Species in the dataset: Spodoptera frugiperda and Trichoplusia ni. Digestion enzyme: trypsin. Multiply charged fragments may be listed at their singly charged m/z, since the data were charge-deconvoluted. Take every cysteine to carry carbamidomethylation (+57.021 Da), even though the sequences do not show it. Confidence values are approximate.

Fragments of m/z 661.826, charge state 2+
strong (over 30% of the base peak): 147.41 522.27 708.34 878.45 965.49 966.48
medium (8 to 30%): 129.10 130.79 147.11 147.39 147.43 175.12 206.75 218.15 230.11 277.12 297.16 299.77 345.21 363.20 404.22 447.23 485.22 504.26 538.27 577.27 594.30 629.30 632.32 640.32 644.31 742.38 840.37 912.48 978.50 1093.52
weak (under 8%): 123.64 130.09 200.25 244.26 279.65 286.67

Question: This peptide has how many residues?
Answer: Residue count: 13.

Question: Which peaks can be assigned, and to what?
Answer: 175.12 = y1 +R, 447.23 = y4 +GNT, 594.30 = y5 +F, 708.34 = y6 +N, 878.45 = y8 +GI, 965.49 = y9 +S, 1093.52 = y10 +Q, 230.11 = b3 +GAT, 577.27 = y5-NH3, 538.27 = y10-H2O++

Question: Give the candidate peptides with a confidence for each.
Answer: GATQSGINFGNTR, very strong

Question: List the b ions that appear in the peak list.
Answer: b3.

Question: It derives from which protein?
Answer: Transgelin (LOC118264164, A0A2H1VJF7, Spodoptera frugiperda), residues 174 to 186; number of other genes with the same peptide: 1.

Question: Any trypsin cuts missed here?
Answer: Zero missed sites.